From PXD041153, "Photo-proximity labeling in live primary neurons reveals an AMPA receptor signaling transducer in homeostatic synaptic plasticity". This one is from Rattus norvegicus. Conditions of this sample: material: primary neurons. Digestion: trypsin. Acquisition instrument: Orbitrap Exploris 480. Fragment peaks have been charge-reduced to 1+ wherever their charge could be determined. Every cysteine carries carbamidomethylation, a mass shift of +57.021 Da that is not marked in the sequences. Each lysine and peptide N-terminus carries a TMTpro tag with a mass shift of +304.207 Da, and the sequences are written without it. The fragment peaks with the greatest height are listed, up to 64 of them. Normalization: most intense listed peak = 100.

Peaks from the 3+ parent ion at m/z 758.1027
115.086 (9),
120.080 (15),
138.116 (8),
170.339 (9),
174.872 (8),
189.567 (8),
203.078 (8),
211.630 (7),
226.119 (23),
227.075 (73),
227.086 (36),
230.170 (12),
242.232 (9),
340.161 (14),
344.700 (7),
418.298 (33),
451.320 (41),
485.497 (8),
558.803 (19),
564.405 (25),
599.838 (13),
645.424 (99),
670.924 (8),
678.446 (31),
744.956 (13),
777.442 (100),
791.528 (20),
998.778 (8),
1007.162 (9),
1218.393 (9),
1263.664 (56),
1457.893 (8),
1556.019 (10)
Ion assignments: [(451.320, "y1 +K"), (564.405, "y2 +I"), (678.446, "y3 +N"), (791.528, "y4 +I"), (418.298, "b1 +I"), (777.442, "b5"), (1263.664, "b9"), (226.119, "internal-PQ"), (340.161, "internal-NPQ"), (120.080, "Imm-F")]
Leading candidate: ITSGNPQNFFAINIK (confidence 99%)
Molecular formula: C92[13C]14H168N22[15N]4O28
Calculated monoisotopic mass: 2271.2872 Da
Precursor mass error: -0.4 ppm
Intensity explained: 47%
Protein match: Protocadherin Fat 3 (Fat3, Q8R508)
Position in protein: 1186-1200
Taxon: Rattus norvegicus
Observed mass: 2271.286 Da
Stretches of unproven order: T2-N5, P6-F9, F10-A11